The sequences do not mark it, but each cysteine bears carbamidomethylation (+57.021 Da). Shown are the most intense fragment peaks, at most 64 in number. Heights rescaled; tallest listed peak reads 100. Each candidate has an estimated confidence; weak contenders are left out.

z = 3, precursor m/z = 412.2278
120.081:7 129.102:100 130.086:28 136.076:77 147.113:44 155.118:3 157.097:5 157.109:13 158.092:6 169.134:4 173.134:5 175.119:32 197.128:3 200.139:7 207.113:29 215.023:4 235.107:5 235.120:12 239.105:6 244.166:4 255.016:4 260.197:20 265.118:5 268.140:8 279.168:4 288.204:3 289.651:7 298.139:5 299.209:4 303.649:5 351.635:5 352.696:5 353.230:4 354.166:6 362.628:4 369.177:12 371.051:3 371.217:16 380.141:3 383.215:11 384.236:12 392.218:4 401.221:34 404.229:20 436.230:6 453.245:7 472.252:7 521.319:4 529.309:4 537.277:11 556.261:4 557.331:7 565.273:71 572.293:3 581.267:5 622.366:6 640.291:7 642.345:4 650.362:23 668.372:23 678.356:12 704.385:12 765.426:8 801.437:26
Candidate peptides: {"AYAKPPSHHVK": "very likely"}
Molecular formula: C57H87N17O14 | Theoretical neutral mass: 1233.6618 Da | Bond coverage: 4 of 10 | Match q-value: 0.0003 | Protein match: TANK-binding kinase 1-binding protein 1 (TBKBP1, A7MCY6) | Location: 443-453
Fragment annotation:
129.102: y1-H2O
136.076: Imm-Y
147.113: y1
401.221: y7²⁺
207.113: a2
130.086: y1-NH3
801.437: y7
704.385: y6
352.696: y6²⁺
235.107: b2
556.261: int PPSHH
392.218: y7-H2O²⁺
Probably mixed in: RPVPAER (2+, m/z 412.74): y1 175.119, b3 353.230, y4 472.252, b5 521.319, b6 650.362, y6 668.372

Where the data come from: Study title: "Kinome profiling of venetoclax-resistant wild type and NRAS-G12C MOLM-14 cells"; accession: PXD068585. Source organism: Homo sapiens. Experimental condition: strain: MOLM-14; material: cells; genotype: NRAS G12C; extract: multiplexed kinase inhibitor bead enrichment. The digest was prepared with trypsin. The instrument in this experiment was Q Exactive HF; ions were fragmented by HCD.